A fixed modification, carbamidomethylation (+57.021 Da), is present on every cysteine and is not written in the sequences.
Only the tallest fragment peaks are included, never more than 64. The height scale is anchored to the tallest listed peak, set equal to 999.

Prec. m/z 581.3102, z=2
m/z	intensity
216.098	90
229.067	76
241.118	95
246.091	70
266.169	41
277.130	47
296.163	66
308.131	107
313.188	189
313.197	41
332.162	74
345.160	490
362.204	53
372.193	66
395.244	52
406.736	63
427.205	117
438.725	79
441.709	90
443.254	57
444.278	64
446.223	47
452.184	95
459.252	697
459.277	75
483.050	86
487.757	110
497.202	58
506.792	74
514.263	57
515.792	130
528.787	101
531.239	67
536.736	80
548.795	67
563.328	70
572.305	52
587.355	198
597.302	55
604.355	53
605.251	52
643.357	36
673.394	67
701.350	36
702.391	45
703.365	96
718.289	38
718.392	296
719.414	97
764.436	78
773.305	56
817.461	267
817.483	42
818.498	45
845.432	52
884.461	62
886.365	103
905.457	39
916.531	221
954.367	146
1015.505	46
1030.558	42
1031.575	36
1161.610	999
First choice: MNVVMKPSQK
Probability: 99%
Molecular formula: C49H88N14O14S2
Error: +1.1 ppm
Explained intensity: 57%
Taxon: Brucella abortus
Precursor neutral mass: 1160.606 Da
Order not shown by the fragments: S8-Q9
Peak labels: {"y3 +SQK": 362.204, "y4 +P": 459.252, "y5 +K": 587.355, "y6 +M": 718.392, "y7 +V": 817.461, "y8 +V": 916.531, "y9 2+ +N": 515.792, "b2 +MN": 246.091, "b3 +V": 345.160, "b6 +VMK": 703.365, "b9 +PSQ": 1015.505, "b2-NH3": 229.067, "b4-NH3": 427.205, "precursor-H2O 2+": 572.305, "precursor": 1161.610, "internal-SQ": 216.098, "internal-NVV": 313.188}

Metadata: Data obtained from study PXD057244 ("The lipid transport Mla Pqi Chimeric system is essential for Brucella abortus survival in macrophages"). The sample was sourced from Brucella abortus. Recorded for this sample: material: cell lysate; extract: Strep-tag affinity pull-down of MpcA (MagStrep XT beads). The peptides come from proteins digested with trypsin. Acquisition was done on timsTOF Pro.